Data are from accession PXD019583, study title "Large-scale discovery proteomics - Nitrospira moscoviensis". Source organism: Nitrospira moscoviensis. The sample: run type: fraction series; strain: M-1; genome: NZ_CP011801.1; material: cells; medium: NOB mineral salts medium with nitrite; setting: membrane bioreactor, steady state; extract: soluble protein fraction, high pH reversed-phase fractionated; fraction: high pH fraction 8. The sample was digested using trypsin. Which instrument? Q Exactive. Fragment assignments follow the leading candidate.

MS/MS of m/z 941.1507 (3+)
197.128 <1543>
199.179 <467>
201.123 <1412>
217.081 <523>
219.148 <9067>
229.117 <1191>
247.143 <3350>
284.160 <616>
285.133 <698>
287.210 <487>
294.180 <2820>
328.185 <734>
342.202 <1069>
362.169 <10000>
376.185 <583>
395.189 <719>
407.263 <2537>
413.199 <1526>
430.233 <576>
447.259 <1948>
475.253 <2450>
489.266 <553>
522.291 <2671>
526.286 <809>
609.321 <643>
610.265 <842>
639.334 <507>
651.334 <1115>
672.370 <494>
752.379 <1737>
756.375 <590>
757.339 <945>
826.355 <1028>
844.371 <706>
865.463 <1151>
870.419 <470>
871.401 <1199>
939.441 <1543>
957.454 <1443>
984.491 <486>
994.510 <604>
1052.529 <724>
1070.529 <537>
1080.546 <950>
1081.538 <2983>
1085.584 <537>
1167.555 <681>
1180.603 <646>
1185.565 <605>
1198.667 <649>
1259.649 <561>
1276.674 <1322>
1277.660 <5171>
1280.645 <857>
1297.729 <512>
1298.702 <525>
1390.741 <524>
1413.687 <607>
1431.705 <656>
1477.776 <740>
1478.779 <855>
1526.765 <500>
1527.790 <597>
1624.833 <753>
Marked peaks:
294.180 → y2
407.263 → y3
522.291 → y4
651.334 → y5
752.379 → y6
865.463 → y7
994.510 → y8
1081.538 → y9
1180.603 → y10
1277.660 → y11
639.334 → y11^2
1390.741 → y12
1477.776 → y13
1624.833 → y14
247.143 → b2
362.169 → b3
475.253 → b4
1431.705 → b12
1259.649 → y11-H2O
1413.687 → b12-H2O
1526.765 → b13-H2O
219.148 → a2
447.259 → a4
197.128 → PV internal
201.123 → SI internal
217.081 → SE internal
229.117 → DL internal
284.160 → PVS internal
285.133 → HF internal
328.185 → VDL internal
342.202 → DLI internal
376.185 → N[Deamidated]LF internal
413.199 → PVSE internal
526.286 → PVSEL internal
1478.779 → y13 13C
Proposed peptide: FVDLIGTWQHFSIPVSELTEN[Deamidated]LFK (0.99)
Elemental formula: C134H197N29O38
Calculated monoisotopic mass: 2820.4374 Da
Precursor mass error: -2.5 ppm
Intensity explained: 75%
Protein: Glutamine synthetase (glnA, A0A0K2G9R8)
Species: Nitrospira moscoviensis
Measured neutral mass: 2820.430 Da
Order not shown by the fragments: F1-V2, I5-H10, F23-K24